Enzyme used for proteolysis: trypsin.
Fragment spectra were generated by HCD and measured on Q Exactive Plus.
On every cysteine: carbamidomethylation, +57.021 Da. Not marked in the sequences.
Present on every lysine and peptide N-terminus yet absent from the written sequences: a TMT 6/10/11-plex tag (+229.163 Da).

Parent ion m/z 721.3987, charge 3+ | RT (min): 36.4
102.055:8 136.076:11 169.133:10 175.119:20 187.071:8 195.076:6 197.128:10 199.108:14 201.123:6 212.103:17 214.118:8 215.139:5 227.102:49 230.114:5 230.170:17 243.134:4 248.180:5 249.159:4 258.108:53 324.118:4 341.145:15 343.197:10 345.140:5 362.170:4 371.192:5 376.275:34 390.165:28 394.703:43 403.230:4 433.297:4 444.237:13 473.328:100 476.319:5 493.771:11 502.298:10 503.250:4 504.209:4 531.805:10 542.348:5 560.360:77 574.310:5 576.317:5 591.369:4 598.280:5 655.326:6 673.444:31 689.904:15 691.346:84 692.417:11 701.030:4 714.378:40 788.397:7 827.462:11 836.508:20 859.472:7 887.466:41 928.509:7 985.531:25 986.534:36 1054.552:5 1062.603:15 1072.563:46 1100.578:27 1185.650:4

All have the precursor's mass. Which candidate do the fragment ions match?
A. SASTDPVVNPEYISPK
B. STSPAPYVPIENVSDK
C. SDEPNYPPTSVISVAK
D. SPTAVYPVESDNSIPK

Final answer: A, SASTDPVVNPEYISPK.

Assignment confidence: 99%
Fragment assignments: 473.33 [y2], 691.35 [b5], 560.36 [y3], 227.10 [internal-PE], 887.47 [b7], 986.53 [b8], 376.28 [y1], 673.44 [y4], 390.17 [internal-PEY], 1100.58 [b9], 836.51 [y5], 230.17 [tag ion], 212.10 [internal-NP], 1062.60 [y7], 341.15 [internal-NPE], 199.11 [internal-PE-CO], 136.08 [imm(Y)], 197.13 [internal-PV], 531.81 [y7²⁺], 169.13 [internal-PV-CO], 214.12 [internal-VN], 102.06 [imm(E)], 859.47 [a7], 788.40 [b6], 201.12 [internal-IS], 542.35 [y3-H2O], 576.32 [b4], 504.21 [internal-NPEY], 503.25 [internal-PEYI]